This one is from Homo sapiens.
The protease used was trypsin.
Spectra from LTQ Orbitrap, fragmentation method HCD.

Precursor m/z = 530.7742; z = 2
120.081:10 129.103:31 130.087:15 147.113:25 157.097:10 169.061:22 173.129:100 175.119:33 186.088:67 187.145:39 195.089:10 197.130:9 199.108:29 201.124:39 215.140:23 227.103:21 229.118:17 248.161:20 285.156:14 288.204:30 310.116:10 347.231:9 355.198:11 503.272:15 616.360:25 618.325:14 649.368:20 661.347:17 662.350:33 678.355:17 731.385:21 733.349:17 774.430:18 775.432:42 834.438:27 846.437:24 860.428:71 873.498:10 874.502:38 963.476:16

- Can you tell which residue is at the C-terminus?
  K = lysine.

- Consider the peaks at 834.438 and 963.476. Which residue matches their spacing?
  Here the gap is 129.038, a match for glutamate (E) with its residue mass of 129.043.

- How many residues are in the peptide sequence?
  10 amino acid residues.

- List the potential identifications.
  PEGVAMEVTK - 99%

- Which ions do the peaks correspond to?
  129.103 → y1-18
130.087 → y1-17
147.113 → y1
199.108 → a2
227.103 → b2
248.161 → y2
347.231 → y3
678.355 → y6
834.438 → y8
963.476 → y9

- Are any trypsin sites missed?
  No, none.